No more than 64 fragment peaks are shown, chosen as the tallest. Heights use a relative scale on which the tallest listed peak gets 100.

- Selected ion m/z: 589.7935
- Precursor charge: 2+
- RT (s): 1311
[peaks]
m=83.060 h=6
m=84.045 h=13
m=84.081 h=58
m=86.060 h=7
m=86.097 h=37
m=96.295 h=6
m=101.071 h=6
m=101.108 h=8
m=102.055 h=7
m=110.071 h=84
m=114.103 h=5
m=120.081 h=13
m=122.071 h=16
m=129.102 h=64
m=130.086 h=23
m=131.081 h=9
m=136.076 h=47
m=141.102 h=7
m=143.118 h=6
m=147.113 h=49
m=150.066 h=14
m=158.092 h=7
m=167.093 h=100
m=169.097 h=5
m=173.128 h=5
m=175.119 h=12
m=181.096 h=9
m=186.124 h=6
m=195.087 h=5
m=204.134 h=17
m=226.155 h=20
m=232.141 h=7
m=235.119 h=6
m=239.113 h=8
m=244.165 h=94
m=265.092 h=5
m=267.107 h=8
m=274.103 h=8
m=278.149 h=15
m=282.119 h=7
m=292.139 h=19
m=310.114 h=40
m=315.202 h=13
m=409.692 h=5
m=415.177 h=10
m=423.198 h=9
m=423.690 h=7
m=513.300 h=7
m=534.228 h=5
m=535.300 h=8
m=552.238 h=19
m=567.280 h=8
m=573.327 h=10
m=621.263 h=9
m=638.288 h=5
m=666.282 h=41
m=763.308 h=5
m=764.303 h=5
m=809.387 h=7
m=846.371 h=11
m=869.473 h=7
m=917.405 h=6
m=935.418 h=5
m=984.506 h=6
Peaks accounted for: 84.045 [immonium E-18] | 84.081 [immonium K-17] | 86.097 [immonium L/I] | 101.108 [immonium K] | 102.055 [immonium E] | 110.071 [immonium H] | 129.102 [y_1-18] | 130.086 [y_1-17] | 141.102 [int. AP-28] | 147.113 [y_1] | 167.093 [a_1] | 169.097 [int. AP] | 226.155 [y_2-18] | 244.165 [y_2] | 282.119 [a_2] | 310.114 [b_2] | 315.202 [y_3] | 423.198 [b_3] | 423.690 [b_7-18^2+] | 513.300 [y_5] | 534.228 [b_4-18] | 552.238 [b_4] | 638.288 [a_5] | 666.282 [b_5] | 846.371 [b_7-18] | 869.473 [y_8] | 917.405 [b_8-18] | 935.418 [b_8] | 984.506 [y_9]
First choice: H(cam)DLENPTAPK (tentative) or (cam)-HDLENPTAPK (tentative)
Neutral mass: 1177.572 Da

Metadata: The sample was prepared from Escherichia coli. Digested with trypsin. Spectra from Q Exactive, fragmentation method HCD.